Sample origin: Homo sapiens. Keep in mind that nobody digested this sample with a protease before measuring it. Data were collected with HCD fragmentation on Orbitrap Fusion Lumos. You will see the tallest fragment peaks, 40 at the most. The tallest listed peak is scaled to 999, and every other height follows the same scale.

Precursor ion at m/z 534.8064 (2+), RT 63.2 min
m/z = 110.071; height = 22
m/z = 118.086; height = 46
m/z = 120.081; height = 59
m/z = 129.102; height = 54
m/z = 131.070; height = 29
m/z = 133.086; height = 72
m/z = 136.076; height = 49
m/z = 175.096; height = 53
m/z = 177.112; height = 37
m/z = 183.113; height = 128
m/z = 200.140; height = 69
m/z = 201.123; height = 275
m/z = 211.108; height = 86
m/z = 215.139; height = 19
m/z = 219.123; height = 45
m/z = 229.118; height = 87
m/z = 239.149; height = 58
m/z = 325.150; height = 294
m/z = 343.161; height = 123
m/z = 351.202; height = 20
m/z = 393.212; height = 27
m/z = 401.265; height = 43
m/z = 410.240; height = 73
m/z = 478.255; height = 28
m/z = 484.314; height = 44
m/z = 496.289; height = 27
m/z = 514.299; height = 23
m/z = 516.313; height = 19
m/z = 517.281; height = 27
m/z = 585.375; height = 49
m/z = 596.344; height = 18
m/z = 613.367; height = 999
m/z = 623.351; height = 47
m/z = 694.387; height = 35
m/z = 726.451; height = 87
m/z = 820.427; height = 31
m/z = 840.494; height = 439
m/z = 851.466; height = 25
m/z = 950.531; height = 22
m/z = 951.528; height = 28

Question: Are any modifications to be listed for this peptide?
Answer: No, there is none to report.

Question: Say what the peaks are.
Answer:
y1: 118.086
a2: 201.123
b2-H2O: 211.108
b2: 229.118
b3-H2O: 325.150
b3: 343.161
int IPRE: 496.289
y4: 516.313
y5-NH3: 596.344
y5: 613.367
y6: 726.451
b7-H2O: 820.427
y7: 840.494
b8: 951.528

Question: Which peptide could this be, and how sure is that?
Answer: EVNIPRELV (confidence 99%)

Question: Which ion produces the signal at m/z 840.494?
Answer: The peak at m/z 840.494 is the ion y7, which here means the last 7 residues (NIPRELV), charge 1+.

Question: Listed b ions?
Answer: b2, b3 and b8.